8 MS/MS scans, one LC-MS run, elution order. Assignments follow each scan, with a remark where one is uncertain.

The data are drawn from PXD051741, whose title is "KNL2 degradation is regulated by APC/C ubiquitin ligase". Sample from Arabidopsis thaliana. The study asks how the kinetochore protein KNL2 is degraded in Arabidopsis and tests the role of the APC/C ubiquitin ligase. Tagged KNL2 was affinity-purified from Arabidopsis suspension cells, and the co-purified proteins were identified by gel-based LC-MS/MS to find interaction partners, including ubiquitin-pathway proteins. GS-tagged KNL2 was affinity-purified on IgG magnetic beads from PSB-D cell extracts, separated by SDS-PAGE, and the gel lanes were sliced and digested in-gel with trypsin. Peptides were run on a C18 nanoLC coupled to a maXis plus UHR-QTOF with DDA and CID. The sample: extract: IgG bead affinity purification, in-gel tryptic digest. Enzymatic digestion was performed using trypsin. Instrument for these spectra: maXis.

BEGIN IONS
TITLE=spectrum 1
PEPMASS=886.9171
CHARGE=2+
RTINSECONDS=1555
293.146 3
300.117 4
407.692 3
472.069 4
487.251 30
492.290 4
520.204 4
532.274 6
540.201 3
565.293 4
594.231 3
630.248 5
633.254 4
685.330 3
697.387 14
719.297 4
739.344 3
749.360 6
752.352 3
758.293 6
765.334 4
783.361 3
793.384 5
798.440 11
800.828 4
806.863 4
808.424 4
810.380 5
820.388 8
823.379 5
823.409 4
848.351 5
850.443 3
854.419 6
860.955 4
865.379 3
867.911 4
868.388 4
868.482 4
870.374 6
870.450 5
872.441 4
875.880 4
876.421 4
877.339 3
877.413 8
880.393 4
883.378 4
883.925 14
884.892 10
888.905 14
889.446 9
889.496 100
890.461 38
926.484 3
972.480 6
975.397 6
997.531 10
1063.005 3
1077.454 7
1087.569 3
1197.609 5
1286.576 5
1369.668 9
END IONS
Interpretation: TSSQN(+0.98)GAEAQTPLPQDK, 95%
Intensity explained: 22%; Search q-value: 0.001; Observed mass: 1771.820 Da
Matched peaks: 487.251 y4 | 697.387 y6 | 798.440 y7 | 926.484 y8 | 997.531 y9 | 1197.609 y11 | 1369.668 y13 | 685.330 y13++ | 749.360 y14++ | 975.397 b10 | 1286.576 b13 | 758.293 b8-H2O

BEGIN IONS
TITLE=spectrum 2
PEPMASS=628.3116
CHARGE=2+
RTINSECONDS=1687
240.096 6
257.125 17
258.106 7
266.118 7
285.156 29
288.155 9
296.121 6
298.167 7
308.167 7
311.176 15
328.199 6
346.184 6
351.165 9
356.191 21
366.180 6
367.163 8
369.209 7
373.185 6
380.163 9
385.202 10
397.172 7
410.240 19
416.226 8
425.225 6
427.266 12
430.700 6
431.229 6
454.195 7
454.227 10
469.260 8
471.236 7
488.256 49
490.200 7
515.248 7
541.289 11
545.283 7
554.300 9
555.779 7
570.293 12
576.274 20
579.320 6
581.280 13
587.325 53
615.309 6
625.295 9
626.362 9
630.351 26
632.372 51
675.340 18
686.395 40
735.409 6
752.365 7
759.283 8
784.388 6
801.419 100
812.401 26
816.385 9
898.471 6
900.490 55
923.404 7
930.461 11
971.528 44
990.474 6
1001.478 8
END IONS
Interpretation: PAAGFHVTEGNR, 70%
Observed mass: 1254.609 Da
Matched peaks: 346.184 y3 | 576.274 y5 | 675.340 y6 | 812.401 y7 | 581.280 b6 | 471.236 y8-H2O++

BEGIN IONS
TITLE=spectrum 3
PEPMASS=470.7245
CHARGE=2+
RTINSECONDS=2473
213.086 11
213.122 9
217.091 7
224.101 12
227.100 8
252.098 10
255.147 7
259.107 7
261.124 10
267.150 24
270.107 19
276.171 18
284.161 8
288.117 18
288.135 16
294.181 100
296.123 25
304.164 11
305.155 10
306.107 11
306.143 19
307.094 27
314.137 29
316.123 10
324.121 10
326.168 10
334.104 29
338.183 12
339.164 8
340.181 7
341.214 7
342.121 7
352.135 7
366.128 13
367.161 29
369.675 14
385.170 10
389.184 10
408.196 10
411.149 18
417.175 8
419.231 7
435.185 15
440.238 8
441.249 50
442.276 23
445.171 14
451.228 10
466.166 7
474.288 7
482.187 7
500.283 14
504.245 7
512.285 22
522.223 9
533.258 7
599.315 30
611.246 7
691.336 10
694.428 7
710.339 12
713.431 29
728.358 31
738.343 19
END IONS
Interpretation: DPESAFFK, 99%
Intensity explained: 43%; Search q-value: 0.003; Observed mass: 939.434 Da
Matched peaks: 294.181 y2 | 441.249 y3 | 512.285 y4 | 599.315 y5 | 728.358 y6 | 213.086 b2 | 276.171 y2-H2O | 324.121 b3-H2O | 411.149 b4-H2O | 482.187 b5-H2O | 314.137 a3 | 270.107 int. ESA-H2O | 288.117 int. ESA | 288.135 int. SAF-H2O | 306.143 int. SAF | 385.170 int. PESA | 435.185 int. ESAF

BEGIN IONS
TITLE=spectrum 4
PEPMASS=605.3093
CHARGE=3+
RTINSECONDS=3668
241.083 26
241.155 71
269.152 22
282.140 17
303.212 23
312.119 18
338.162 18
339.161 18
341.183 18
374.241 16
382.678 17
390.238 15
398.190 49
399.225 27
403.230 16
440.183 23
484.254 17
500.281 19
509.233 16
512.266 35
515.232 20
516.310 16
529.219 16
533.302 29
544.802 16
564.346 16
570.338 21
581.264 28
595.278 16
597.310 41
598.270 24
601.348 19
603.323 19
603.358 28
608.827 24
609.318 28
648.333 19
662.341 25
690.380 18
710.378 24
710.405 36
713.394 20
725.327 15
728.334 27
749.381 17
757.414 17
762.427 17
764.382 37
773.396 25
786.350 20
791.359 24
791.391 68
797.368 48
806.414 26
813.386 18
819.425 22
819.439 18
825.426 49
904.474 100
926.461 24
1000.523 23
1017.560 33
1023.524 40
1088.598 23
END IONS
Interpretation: (+26.02)-ELEEAQALLEETEKR, 90%
Intensity explained: 43%; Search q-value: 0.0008; Observed mass: 1812.906 Da
Matched peaks: 303.212 y2 | 533.302 y4 | 662.341 y5 | 791.391 y6 | 904.474 y7 | 1017.560 y8 | 1088.598 y9 | 544.802 y9++ | 608.827 y10++ | 773.396 y13++ | 269.152 b2 | 398.190 b3 | 598.270 b5 | 797.368 b7 | 1023.524 b9 | 1000.523 y8-NH3 | 500.281 y8-H2O++ | 764.382 y13-H2O++ | 509.233 b4-H2O | 241.155 a2

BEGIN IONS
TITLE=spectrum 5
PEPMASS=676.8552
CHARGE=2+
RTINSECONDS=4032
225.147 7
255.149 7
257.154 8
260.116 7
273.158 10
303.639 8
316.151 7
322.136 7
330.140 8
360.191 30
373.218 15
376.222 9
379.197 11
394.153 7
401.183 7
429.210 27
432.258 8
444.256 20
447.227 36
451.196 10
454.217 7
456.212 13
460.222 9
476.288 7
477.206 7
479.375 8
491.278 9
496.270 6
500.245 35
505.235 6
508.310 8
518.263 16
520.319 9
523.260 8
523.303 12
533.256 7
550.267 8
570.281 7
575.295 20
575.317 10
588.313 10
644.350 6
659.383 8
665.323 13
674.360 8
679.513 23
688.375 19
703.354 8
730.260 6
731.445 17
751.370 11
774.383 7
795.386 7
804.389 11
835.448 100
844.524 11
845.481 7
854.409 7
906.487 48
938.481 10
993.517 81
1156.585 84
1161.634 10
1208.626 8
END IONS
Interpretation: (+26.02)-VAYSAFLMATPR, 90%
Intensity explained: 58%; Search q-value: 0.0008; Observed mass: 1351.696 Da
Matched peaks: 373.218 y3 | 444.256 y4 | 575.295 y5 | 688.375 y6 | 835.448 y7 | 906.487 y8 | 993.517 y9 | 1156.585 y10 | 360.191 b3 | 447.227 b4 | 518.263 b5 | 665.323 b6 | 255.149 y2-NH3 | 570.281 y10-NH3++ | 429.210 b4-H2O | 500.245 b5-H2O | 401.183 int. MATP

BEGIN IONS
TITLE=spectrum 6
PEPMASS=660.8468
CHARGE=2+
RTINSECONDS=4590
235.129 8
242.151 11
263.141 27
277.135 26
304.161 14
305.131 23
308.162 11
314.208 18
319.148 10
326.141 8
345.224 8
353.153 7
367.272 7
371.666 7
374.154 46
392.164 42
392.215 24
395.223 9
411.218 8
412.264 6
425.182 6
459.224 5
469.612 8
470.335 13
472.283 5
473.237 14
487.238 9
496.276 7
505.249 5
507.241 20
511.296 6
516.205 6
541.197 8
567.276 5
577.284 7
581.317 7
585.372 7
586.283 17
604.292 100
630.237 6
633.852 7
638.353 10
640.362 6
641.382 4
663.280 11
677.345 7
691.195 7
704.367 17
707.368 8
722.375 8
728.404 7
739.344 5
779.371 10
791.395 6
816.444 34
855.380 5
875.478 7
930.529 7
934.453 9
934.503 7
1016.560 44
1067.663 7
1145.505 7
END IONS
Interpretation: (+26.02)-MFSILVPDSSAK, 90%
Intensity explained: 50%; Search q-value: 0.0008; Observed mass: 1319.679 Da
Matched peaks: 392.215 y4 | 507.241 y5 | 604.292 y6 | 816.444 y8 | 1016.560 y10 | 305.131 b2 | 392.164 b3 | 505.249 b4 | 586.283 y6-H2O | 374.154 b3-H2O | 487.238 b4-H2O | 277.135 a2 | 314.208 int. SIL

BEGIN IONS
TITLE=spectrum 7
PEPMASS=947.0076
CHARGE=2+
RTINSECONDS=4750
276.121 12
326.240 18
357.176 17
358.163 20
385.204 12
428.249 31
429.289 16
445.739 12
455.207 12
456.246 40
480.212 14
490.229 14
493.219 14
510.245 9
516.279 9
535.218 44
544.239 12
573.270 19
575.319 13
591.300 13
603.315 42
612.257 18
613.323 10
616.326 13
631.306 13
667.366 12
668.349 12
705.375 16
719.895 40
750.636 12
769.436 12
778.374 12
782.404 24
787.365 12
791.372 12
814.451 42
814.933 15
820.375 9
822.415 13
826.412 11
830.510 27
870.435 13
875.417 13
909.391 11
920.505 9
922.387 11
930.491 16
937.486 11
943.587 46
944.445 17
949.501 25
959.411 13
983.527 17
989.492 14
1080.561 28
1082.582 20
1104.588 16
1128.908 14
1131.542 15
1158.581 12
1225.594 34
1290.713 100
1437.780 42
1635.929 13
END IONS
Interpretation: IENVFPLPLSN(+0.98)FFQVK, 65%; else IENVFPLPLSNFFQ(+0.98)VK, 5%
Observed mass: 1892.001 Da
Matched peaks for the first candidate: 870.435 y7 | 983.527 y8 | 1290.713 y11 | 1437.780 y12 | 357.176 b3 | 456.246 b4 | 603.315 b5 | 428.249 a4 | 575.319 a5 | 490.229 int. ENVF

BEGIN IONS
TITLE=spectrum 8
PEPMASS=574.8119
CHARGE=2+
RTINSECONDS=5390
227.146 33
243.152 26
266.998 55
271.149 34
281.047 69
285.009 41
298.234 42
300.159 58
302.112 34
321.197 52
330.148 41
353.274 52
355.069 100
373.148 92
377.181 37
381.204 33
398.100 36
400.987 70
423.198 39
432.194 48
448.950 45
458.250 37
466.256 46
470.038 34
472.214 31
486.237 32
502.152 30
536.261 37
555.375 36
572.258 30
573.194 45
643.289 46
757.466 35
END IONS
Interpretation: (+26.02)-MLWDALVFK, 30%
Observed mass: 1147.609 Da
Matched peaks: 271.149 b2 | 572.258 b4 | 643.289 b5 | 243.152 a2